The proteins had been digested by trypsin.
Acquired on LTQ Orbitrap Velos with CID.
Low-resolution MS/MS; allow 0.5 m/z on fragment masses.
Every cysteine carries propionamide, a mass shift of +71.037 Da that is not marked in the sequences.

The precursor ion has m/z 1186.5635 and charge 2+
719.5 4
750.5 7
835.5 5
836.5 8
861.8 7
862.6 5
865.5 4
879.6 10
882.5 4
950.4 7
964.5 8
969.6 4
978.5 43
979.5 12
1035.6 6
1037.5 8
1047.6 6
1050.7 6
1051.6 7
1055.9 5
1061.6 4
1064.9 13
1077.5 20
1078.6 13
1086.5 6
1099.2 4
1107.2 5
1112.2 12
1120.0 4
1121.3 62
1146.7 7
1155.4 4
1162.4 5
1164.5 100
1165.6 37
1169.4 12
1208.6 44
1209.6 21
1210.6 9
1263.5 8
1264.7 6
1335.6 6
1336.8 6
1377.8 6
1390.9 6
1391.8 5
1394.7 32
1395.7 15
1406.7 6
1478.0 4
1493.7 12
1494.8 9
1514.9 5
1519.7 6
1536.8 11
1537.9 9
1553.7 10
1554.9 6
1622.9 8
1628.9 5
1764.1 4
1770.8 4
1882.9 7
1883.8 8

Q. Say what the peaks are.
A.
1164.5	b10
1121.3	b19 2+ or y19-H2O 2+
1208.6	y10
978.5	b8
1165.6	b10 isotope
1394.7	y12
1209.6	y10 isotope
1395.7	y12 isotope
979.5	b8 isotope
1112.2	b19-H2O 2+
1493.7	y13
1536.8	b13-NH3
1553.7	b13
879.6	b7
1537.9	b13-NH3 isotope
1494.8	y13 isotope
964.5	y8-H2O
1883.8	b16 isotope
1146.7	b10-H2O
1882.9	b16
1035.6	b9
1554.9	b13 isotope

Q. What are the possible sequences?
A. ITDKYEEVGEPEYSEIMNLI 99%